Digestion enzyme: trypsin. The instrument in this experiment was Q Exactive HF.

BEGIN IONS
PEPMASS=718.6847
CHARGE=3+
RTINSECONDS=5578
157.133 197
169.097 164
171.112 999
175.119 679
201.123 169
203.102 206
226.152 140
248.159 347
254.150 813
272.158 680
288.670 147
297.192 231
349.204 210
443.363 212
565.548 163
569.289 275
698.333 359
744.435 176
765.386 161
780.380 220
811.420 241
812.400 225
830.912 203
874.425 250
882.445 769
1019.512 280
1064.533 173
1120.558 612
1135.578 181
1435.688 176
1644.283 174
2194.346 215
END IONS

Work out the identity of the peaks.
248.159 y2 +TK | 349.204 y3 +T | 569.289 y5 +GY | 698.333 y6 +E | 811.420 y7 +I | 882.445 y8 +A | 1019.512 y9 +H | 1120.558 y10 +T | 812.400 y15++ | 171.112 b2 +GL | 272.158 b3 +T | 780.380 y15-CH4SO++ | 254.150 b3-H2O | 203.102 int TT

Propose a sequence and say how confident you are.
#1 GLTASTGM(ox)DALTHAIEGYTTK | 99%

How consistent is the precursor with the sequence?
Calculated m/z 718.6843 implies an error of +0.6 ppm.